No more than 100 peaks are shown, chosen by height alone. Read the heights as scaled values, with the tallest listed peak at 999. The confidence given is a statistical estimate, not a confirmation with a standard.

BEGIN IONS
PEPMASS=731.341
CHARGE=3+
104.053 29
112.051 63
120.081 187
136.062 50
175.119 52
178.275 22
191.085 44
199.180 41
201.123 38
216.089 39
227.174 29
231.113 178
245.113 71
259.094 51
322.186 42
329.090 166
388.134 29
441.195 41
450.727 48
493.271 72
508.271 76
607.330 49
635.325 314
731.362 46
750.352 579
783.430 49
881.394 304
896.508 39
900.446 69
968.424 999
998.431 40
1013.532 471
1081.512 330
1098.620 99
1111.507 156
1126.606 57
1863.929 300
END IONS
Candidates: {"FT(+79.97)PTDKDLLLSMDQGQFR": "98%"}
Chemical formula: C93H147N24O33PS; Calculated monoisotopic mass: 2191.0021 Da; Explained intensity: 86%; Cleavages seen: 9 of 17; Neutral mass: 2191.001 Da; Residues the ladder does not order: F1-T2, P3-L8, Q14-Q16
Ion assignments: 104.053 imm. M; 120.081 imm. F; 175.119 y1; 199.180 int LL-CO; 201.123 int LS; 227.174 int LL; 231.113 b2-H3PO4; 322.186 y2; 329.090 b2; 441.195 y7++; 450.727 b8-H3PO4++; 607.330 b11-H3PO4++; 635.325 y5; 750.352 y6; 881.394 y7; 900.446 b8-H3PO4; 968.424 y8; 998.431 b8; 1013.532 b9-H3PO4; 1081.512 y9; 1111.507 b9; 1126.606 b10-H3PO4; 1863.929 y16

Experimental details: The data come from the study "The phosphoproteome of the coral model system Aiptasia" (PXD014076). Origin (species): Exaiptasia diaphana. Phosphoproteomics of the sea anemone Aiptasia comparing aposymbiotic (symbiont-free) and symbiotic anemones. Urea lysis, FASP trypsin/Lys-C digestion, high pH reversed-phase fractionation, TiO2 phosphopeptide enrichment, nanoLC on C18 with Q Exactive HF (DDA) or Orbitrap Fusion Lumos (DIA). Experimental condition: material: whole anemones; extract: TiO2 phosphopeptide enrichment after high pH fractionation. Protease: trypsin. The software merged each recognised isotope cluster into one peak at charge 1.